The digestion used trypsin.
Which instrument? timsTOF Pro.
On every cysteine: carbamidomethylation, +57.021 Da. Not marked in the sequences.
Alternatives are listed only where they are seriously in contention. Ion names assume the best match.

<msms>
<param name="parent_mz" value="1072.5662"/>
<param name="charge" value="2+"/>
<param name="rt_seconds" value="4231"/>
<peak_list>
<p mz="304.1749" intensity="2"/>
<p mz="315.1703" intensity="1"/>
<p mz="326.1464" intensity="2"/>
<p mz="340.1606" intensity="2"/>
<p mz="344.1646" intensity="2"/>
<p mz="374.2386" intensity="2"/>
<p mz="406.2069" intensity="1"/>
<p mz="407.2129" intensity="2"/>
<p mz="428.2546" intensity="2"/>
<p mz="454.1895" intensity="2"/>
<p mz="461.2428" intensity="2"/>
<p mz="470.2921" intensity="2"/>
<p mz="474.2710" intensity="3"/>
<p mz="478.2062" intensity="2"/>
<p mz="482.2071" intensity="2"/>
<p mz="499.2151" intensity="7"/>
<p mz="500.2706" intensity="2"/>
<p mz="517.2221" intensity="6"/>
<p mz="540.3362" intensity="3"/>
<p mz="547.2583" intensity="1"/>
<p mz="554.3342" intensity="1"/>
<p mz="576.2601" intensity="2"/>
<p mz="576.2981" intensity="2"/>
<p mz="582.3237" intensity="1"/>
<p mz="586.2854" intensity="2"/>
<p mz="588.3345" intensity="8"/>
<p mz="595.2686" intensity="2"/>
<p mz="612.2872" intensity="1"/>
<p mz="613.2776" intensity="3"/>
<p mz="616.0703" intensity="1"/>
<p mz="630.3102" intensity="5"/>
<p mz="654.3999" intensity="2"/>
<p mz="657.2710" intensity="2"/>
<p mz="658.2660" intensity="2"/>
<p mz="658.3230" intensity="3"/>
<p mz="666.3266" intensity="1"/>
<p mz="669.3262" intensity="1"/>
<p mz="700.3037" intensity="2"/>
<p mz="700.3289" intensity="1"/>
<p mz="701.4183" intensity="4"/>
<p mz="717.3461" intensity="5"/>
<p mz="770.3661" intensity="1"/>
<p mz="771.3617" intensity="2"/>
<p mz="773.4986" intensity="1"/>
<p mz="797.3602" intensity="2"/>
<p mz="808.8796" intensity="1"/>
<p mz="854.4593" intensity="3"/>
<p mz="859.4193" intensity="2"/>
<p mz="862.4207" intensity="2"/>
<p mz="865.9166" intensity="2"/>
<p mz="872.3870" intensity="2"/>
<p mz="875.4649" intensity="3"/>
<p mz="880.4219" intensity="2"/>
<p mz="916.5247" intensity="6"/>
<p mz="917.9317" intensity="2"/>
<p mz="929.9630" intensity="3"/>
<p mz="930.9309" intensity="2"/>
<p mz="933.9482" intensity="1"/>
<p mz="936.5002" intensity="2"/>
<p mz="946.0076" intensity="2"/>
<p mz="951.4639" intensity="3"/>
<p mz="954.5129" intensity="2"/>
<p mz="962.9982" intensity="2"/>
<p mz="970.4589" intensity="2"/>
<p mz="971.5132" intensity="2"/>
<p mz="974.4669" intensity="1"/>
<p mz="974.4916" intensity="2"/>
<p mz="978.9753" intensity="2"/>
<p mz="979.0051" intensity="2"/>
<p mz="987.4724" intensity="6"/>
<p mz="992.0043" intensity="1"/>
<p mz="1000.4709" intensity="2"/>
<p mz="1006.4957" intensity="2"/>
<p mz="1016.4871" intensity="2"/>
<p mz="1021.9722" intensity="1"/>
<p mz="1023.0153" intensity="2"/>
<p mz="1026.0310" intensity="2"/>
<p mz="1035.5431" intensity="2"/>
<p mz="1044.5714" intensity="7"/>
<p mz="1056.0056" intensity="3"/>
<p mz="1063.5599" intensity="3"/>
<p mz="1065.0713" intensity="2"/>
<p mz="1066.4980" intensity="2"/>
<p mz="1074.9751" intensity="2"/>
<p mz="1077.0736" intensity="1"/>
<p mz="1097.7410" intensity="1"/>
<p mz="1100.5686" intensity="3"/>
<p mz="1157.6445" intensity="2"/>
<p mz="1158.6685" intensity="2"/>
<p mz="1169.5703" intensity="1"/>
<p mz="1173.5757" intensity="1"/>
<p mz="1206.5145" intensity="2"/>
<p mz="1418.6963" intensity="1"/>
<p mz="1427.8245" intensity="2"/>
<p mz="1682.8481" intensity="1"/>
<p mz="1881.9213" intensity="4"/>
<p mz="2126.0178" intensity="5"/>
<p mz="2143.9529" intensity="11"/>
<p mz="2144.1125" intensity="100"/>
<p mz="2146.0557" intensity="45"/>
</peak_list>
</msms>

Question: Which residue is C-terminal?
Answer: Residue: lysine (K).

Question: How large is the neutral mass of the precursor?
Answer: A neutral mass of 2143.118 Da follows from (m/z − 1.00728) × 2.

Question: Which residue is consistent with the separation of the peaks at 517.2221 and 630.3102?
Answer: It works out to 113.0881, which fits leucine or isoleucine (L/I) (residue mass 113.0841).

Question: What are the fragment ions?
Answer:
* 374.2386 = y3 +LNK
* 588.3345 = y5 +DV
* 701.4183 = y6 +I
* 916.5247 = y8 +SQ
* 1044.5714 = y9 +Q
* 1157.6445 = y10 +I
* 971.5132 = y18++
* 517.2221 = b5
* 630.3102 = b6 +I
* 717.3461 = b7 +S
* 859.4193 = b9 +AA
* 987.4724 = b10 +Q
* 1100.5686 = b11 +I
* 962.9982 = y18-NH3++
* 499.2151 = b5-H2O
* 612.2872 = b6-H2O
* 613.2776 = b6-NH3
* 700.3037 = b7-NH3
* 770.3661 = b8-H2O
* 771.3617 = b8-NH3
* 970.4589 = b10-NH3
* 1063.5599 = precursor-H2O++
* 2144.1125 = precursor

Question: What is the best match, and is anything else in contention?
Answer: TTAENISAAQIQSQIDVLNK (very strong, 99%)

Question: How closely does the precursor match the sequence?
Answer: With a calculated m/z of 1072.5633, the error comes to +2.7 ppm.

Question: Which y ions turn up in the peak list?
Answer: y3, y5, y6, y8, y9, y10 and y18.

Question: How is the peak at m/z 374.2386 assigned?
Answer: That's y3 at m/z 374.2386, in other words the last 3 residues (LNK), charge 1+.